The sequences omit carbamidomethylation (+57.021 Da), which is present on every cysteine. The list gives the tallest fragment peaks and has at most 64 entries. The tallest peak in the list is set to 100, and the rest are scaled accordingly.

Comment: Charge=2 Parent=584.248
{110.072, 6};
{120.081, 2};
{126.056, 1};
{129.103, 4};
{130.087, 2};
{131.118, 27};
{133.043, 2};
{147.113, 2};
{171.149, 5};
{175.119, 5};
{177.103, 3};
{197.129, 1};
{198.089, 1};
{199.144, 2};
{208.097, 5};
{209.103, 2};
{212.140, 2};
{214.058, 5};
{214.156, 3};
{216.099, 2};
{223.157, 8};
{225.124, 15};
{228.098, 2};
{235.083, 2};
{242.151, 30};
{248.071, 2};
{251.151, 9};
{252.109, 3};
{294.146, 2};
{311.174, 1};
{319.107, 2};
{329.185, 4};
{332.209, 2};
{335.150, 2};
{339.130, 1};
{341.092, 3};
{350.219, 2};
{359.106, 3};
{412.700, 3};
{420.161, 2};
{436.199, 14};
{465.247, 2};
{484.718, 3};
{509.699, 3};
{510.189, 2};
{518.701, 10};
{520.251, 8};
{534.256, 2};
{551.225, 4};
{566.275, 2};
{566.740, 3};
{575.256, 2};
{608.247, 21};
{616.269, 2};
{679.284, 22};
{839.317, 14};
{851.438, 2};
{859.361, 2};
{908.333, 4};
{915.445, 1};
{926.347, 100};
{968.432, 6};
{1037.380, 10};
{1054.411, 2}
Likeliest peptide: LQSCAGDTCR 99%
Modified residues: only the fixed ones; Matched intensity: 65%; Bonds covered: 9 of 9; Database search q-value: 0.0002; Organism: Danio rerio
Marked peaks: {"133.043": "immonium C(cam)", "175.119": "y1", "198.089": "internal-QS-H2O", "214.156": "a2", "216.099": "internal-QS", "225.124": "b2-NH3", "242.151": "b2", "248.071": "internal-SC", "311.174": "b3-H2O", "319.107": "internal-SCA", "329.185": "b3", "335.150": "y2", "420.161": "y7++", "436.199": "y3", "518.701": "y9-H2O++", "551.225": "y4", "608.247": "y5", "679.284": "y6", "839.317": "y7", "908.333": "y8-H2O", "926.347": "y8", "1037.380": "y9-NH3", "1054.411": "y9"}

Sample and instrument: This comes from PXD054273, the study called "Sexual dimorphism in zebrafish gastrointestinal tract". Taxonomy: Danio rerio. Recorded for this sample: material: gastrointestinal tract. Digestion of the proteins employed trypsin. Instrument: Q Exactive HF (fragmentation by HCD).